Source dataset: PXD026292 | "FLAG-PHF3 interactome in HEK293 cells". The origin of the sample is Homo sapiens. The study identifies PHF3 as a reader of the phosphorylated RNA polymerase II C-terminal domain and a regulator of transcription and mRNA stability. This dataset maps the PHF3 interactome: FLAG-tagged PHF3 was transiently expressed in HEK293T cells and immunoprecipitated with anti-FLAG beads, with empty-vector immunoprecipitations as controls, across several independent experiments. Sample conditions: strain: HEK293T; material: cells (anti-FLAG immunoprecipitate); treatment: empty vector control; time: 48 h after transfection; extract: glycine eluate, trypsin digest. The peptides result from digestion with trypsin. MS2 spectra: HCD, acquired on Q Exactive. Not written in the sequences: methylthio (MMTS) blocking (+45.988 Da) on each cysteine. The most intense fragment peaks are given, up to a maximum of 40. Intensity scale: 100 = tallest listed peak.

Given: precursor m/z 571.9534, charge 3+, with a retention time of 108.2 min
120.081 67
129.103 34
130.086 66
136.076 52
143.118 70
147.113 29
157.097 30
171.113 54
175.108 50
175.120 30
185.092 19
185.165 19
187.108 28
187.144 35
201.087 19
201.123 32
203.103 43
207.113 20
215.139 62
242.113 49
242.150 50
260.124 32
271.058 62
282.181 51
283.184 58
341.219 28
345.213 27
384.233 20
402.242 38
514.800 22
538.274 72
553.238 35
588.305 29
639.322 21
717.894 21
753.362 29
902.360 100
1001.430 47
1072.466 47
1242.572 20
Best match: TTGLVGLAVCNTPHER, high
Molecular formula: C71H120N22O23S2 | Precursor mass error: +2.7 ppm | Cleavages seen: 10 of 15 | Taxon: Homo sapiens | Residues whose order the peaks leave open: L4-V5, G6-L7, P13-E15
What each peak is:
175.12: y1
538.27: y4
639.32: y5
753.36: y6
902.36: y7
1001.43: y8
1072.47: y9
1242.57: y11
203.10: b2
260.12: b3
185.09: b2-H2O
242.11: b3-H2O
175.11: a2
242.15: internal-GLA
341.22: internal-VGLA